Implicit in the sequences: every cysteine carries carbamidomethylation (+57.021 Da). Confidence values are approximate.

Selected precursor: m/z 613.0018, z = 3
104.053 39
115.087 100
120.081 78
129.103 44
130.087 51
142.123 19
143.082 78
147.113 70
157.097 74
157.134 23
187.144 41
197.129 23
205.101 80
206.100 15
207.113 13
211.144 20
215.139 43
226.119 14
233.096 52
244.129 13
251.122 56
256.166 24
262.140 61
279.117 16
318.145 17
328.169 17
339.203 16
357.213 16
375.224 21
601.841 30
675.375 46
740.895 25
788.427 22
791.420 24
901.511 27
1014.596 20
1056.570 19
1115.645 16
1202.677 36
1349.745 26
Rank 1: AALTMFSTIIRQELDK (99%)
Elemental formula: C81H137N21O25S
Explained intensity: 84%
Bond coverage: 12 of 15
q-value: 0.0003
Protein: Estradiol 17-beta-dehydrogenase 2 (Hsd17b2, P51658)
Location: 238-253
Organism: Mus musculus
Precursor neutral mass: 1835.984 Da
Stretches of unproven order: R11-E13
Ions assigned:
immonium M: 104.053
a(2)+: 115.087
immonium F: 120.081
y(1)-H2O+: 129.103
y(1)-NH3+: 130.087
b(2)+: 143.082
y(1)+: 147.113
int(LT-CO): 187.144
int(LT-H2O): 197.129
int(TM-CO): 205.101
int(LT): 215.139
int(TM): 233.096
y(2)-H2O+: 244.129
int(MF-CO): 251.122
b(3)+: 256.166
y(2)+: 262.140
int(MF): 279.117
b(4)-H2O+: 339.203
b(4)+: 357.213
y(3)+: 375.224
y(10)++: 601.841
y(11)++: 675.375
y(12)++: 740.895
y(6)+: 788.427
y(13)++: 791.420
y(7)+: 901.511
y(8)+: 1014.596
y(9)+: 1115.645
y(10)+: 1202.677
y(11)+: 1349.745

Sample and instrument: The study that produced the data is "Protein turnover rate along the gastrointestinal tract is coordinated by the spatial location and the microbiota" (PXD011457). The analysed material came from Mus musculus. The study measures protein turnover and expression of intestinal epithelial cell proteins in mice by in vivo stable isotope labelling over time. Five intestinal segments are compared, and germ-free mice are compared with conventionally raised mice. Peptides were generated by digestion with trypsin. Fragmentation used: HCD.